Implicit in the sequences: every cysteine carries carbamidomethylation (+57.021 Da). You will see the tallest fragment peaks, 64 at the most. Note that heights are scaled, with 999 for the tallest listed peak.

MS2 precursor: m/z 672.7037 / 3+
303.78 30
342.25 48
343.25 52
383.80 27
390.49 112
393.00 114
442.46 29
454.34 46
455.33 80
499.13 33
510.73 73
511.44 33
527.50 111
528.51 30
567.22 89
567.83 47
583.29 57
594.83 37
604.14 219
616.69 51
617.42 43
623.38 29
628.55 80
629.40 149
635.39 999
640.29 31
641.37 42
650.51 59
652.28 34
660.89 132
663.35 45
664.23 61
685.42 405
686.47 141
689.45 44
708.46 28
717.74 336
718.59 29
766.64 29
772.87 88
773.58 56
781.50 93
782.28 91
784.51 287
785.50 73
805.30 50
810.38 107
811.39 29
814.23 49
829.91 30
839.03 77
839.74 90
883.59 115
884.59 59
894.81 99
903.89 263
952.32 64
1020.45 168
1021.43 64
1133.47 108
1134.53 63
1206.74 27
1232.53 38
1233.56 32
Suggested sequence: LPEDQGGLPLLVVGTHGTGR
Confidence: 0.99
Modifications: none; Molecular formula: C88H146N26O28; Share of listed intensity explained: 76%; Bonds covered: 15 of 19; Observed mass: 2015.089 Da
Fragment ions:
mz,ion
635.39,y19^3
685.42,y7
717.74,y15^2
784.51,y8
903.89,y18^2
604.14,y12^2
1020.45,b10
686.47,y7 M+1
660.89,y13^2
883.59,y9
393.00,y8^2
390.49,y4
527.50,y5
1133.47,b11
810.38,b8
894.81,y18-18^2
781.50,y16^2
567.22,b11^2
628.55,y6
455.33,b4
839.03,y17^2
785.50,y8 M+1
1021.43,b10 M+1
952.32,y19^2
1134.53,b11 M+1
884.59,y9 M+1
583.29,b5
814.23,b16^2
499.13,y10^2
640.29,b6
528.51,y5 M+1
811.39,b8 M+1
623.38,b6-17
1206.74,y12

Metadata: Taxon: Rhizobium johnstonii 3841. The study compares the proteome of Rhizobium leguminosarum bv. viciae 3841 bacteroids isolated from pea root nodules with free-living cells, to support building a core metabolic model of bacteroid metabolism. Unlabelled bacteroids were mixed with 15N-labelled free-living cells in equal protein amounts (three replicates), separated by SDS-PAGE into gel slices, and each slice was analysed by LC-MS/MS. Sample details: strain: 3841; material: bacterial cells (nodule bacteroids mixed with free-living cells); mix: unlabelled pea nodule bacteroids vs 15N-labelled free-living cells (AMS with succinate). Cleaved with trypsin. Spectra from LTQ Orbitrap, fragmentation method CID. Fragment m/z values are accurate only to about 0.5.